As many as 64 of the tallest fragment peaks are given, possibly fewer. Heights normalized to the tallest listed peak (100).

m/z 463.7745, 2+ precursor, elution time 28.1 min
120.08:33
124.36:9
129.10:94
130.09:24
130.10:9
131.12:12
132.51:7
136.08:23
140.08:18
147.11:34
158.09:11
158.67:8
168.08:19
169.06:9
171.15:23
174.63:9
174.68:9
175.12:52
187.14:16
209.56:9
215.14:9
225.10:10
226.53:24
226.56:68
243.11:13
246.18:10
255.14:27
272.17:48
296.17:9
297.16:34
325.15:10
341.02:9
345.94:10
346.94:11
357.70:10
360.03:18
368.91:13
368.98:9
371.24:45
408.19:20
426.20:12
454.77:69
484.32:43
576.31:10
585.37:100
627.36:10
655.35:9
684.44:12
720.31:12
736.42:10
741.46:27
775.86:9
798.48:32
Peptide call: QGGVTIVPR
Assignment confidence: firm, 99%
Could also be: none in contention
Molecular formula: C40H71N13O12
Calculated monoisotopic mass: 925.5345 Da
Mass error: -0.1 ppm
Share of listed intensity explained: 48%
Bonds covered: 8 of 8
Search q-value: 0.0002
Source protein: Argonaute-like protein (FOMPIDRAFT_1058570, S8FRA0)
Observed mass: 925.534 Da
Order not shown by the fragments: none
Fragment annotation: 158.09 a2; 168.08 b2-H2O; 169.06 b2-NH3; 175.12 y1; 187.14 internal TI-CO; 215.14 internal TI; 225.10 b3-H2O; 243.11 b3; 255.14 y2-NH3; 272.17 y2; 325.15 b4-NH3; 371.24 y3; 426.20 b5-NH3; 454.77 p-H2O++; 484.32 y4; 585.37 y5; 684.44 y6; 741.46 y7; 798.48 y8

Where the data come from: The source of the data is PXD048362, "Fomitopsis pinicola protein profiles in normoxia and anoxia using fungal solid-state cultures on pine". Sampled organism(s): Fomitopsis pinicola. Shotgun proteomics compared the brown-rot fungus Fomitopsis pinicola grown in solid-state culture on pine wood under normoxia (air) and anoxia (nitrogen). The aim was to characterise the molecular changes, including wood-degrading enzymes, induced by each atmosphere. For digestion, trypsin was used. Data acquired on Orbitrap Exploris 480.